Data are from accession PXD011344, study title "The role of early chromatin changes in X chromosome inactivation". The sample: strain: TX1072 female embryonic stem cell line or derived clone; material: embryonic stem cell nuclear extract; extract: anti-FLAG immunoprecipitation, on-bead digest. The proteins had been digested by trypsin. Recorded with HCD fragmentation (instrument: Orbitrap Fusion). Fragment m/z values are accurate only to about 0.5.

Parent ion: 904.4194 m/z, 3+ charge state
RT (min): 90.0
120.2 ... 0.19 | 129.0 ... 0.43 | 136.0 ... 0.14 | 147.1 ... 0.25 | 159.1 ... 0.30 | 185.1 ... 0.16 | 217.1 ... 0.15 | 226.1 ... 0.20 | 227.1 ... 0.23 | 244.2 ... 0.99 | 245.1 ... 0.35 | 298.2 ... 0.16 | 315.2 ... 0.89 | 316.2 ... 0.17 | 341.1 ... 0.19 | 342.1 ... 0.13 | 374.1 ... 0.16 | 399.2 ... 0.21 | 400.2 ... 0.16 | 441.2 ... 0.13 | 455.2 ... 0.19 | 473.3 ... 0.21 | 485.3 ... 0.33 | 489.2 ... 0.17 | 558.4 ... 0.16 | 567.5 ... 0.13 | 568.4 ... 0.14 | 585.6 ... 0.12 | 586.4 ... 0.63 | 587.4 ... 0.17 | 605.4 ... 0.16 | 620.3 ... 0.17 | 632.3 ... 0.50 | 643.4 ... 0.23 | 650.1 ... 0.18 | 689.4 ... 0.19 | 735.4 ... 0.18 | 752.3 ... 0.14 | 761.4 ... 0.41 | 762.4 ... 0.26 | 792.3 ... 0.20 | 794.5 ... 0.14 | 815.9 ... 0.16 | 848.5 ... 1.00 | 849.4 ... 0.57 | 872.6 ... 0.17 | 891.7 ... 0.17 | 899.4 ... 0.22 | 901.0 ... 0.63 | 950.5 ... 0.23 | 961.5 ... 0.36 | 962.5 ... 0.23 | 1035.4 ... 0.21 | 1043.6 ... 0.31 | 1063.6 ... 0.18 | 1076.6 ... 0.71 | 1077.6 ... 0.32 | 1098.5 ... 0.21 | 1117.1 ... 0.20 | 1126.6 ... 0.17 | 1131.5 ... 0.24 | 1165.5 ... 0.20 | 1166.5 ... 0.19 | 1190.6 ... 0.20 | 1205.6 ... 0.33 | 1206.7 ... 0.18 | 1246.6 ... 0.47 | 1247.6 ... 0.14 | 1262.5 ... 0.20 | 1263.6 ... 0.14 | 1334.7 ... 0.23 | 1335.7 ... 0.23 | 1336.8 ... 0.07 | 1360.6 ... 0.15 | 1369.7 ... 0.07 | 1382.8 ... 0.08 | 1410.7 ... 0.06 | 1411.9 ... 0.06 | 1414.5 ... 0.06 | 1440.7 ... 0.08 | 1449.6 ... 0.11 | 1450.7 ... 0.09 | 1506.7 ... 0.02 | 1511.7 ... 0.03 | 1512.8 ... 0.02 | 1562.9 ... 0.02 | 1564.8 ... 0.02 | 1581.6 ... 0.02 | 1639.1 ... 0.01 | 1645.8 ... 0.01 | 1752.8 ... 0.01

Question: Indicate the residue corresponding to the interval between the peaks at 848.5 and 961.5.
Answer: A residue mass of 113.1, that of leucine or isoleucine (L/I), matches the observed gap of 113.0.

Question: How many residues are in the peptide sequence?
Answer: 25 amino acid residues.

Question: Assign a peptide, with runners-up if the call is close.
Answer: ADKSALGPEDFMDEEDLSEFGIAPK
Estimated probability: 99%

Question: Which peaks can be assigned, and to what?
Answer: y1 (147.1); y2 (244.2); y5 (485.3); y6 (632.3); y7 (761.4); y8 (848.5); y9 (961.5); y10 (1076.6); y11 (1205.6); y12 (1334.7); y13 (1449.6); y18²⁺ (1035.4); y19²⁺ (1063.6); b5 (473.3); b6 (586.4); b7 (643.4); b11 (1131.5); b12 (1262.5); b13²⁺ (689.4); b14 (1506.7); y1-H2O (129.0); y2-H2O (226.1); y2-NH3 (227.1); b5-H2O (455.2); b6-H2O (568.4); a2 (159.1); b3-NH3 or y3-NH3 (298.2); y3 or b3 (315.2); imm F (120.2); b6+i (587.4); y7+i (762.4); y8+i (849.4); y9+i (962.5); y10+i (1077.6); y11+i (1206.7); b12+i (1263.6); y12+i (1335.7); y13+i (1450.7)